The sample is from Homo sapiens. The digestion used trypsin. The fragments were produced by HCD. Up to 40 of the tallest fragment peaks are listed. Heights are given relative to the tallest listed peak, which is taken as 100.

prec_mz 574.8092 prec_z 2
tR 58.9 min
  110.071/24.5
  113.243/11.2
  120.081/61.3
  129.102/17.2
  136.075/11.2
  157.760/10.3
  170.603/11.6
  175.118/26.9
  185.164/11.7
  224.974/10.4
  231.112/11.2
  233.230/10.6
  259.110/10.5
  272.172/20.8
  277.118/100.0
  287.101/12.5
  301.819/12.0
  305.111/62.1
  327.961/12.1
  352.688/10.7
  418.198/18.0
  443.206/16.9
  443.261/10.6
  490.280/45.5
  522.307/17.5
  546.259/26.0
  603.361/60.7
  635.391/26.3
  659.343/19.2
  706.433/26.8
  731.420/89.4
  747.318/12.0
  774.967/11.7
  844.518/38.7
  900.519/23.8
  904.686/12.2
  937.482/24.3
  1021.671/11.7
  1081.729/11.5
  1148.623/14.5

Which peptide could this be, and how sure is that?
  [Acetyl]-DFLQLFAPR	99%

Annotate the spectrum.
277.118	a2
731.420	y6
305.111	b2
120.081	immonium F
603.361	y5
490.280	y4
844.518	y7
175.118	y1
546.259	b4
272.172	y2
659.343	b5
418.198	b3
287.101	b2-H2O

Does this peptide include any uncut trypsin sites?
Zero missed sites.

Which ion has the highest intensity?
m/z 277.118 is a2: the first 2 residues (DF), charge 1+, minus CO.

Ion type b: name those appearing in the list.
b2, b3, b4 and b5.